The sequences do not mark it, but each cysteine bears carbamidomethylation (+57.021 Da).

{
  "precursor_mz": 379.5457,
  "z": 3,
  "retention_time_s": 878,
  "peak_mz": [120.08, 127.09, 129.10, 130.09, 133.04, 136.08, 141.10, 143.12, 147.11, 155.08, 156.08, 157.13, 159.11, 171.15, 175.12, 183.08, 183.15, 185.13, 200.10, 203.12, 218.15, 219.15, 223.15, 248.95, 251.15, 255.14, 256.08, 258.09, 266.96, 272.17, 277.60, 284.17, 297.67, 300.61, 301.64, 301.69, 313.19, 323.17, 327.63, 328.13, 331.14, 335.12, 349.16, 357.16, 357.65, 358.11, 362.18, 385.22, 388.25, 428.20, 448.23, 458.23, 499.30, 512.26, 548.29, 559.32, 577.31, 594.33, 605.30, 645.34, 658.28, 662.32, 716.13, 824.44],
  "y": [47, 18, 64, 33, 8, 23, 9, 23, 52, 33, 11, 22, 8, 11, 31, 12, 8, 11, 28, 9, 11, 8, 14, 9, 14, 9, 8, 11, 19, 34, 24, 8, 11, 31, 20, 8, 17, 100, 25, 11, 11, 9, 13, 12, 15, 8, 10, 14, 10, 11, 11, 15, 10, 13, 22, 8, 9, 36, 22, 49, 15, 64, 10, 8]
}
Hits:
#1 IAQMVPNHVK (tentative)
Precursor neutral mass: 1135.615 Da
Interpreted peaks:
129.10: y1-H2O
147.11: y1
594.33: y5
130.09: y1-NH3
157.13: a2
313.19: b3
297.67: y5++
185.13: b2
577.31: y5-NH3
824.44: y7

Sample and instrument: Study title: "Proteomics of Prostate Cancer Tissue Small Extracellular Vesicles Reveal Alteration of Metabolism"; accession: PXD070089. The sample material stems from Mus musculus. Sample details: material: prostate tissue small extracellular vesicles; extract: ultracentrifugation with iodixanol density cushion. The protease here was trypsin. Note that the data were acquired on Q Exactive HF with HCD fragmentation.